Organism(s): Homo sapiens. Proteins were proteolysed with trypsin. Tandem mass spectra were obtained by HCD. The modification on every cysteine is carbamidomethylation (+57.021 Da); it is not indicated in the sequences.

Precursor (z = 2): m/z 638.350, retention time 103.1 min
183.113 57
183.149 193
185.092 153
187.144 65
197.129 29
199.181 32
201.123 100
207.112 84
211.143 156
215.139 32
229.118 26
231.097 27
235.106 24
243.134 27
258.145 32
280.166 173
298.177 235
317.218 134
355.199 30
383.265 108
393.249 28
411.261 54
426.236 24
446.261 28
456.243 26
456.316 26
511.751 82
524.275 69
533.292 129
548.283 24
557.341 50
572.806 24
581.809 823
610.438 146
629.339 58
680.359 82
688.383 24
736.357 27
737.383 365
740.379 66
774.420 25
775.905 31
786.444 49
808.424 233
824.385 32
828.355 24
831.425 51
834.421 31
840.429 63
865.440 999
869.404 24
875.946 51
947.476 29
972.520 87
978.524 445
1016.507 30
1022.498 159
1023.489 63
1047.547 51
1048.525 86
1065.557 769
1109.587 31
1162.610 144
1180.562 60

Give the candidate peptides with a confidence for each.
LPSLGAGFSQ[Deamidated]GLK [99%]

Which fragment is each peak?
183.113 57 int. SL-H2O
183.149 193 a2
185.092 153 int. PS
187.144 65 unassigned
197.129 29 unassigned
199.181 32 unassigned
201.123 100 int. SL
207.112 84 int. FS-CO
211.143 156 b2
215.139 32 unassigned
229.118 26 unassigned
231.097 27 unassigned
235.106 24 int. FS
243.134 27 unassigned
258.145 32 int. SLG
280.166 173 b3-H2O
298.177 235 b3
317.218 134 y3
355.199 30 int. PSLG
383.265 108 a4
393.249 28 b4-H2O
411.261 54 b4
426.236 24 int. PSLGA
446.261 28 y4
456.243 26 unassigned
456.316 26 unassigned
511.751 82 unassigned
524.275 69 y11-H2O²⁺
533.292 129 y5
548.283 24 unassigned
557.341 50 unassigned
572.806 24 y12-H2O²⁺
581.809 823 y12²⁺
610.438 146 unassigned
629.339 58 unassigned
680.359 82 y6
688.383 24 unassigned
736.357 27 unassigned
737.383 365 y7
740.379 66 unassigned
774.420 25 unassigned
775.905 31 unassigned
786.444 49 unassigned
808.424 233 y8
824.385 32 unassigned
828.355 24 unassigned
831.425 51 unassigned
834.421 31 unassigned
840.429 63 unassigned
865.440 999 y9
869.404 24 unassigned
875.946 51 unassigned
947.476 29 unassigned
972.520 87 unassigned
978.524 445 y10
1016.507 30 b11
1022.498 159 unassigned
1023.489 63 unassigned
1047.547 51 y11-H2O
1048.525 86 y11-NH3
1065.557 769 y11
1109.587 31 unassigned
1162.610 144 y12
1180.562 60 unassigned

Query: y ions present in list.
y3, y4, y5, y6, y7, y8, y9, y10, y11 and y12.

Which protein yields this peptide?
Proline-, glutamic acid- and leucine-rich protein 1 (PELP1, Q8IZL8), residues 243 to 255.

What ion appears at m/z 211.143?
m/z 211.143 is identified as b2, representing the first 2 residues (LP), charge 1+.

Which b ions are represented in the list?
b2, b3, b4 and b11.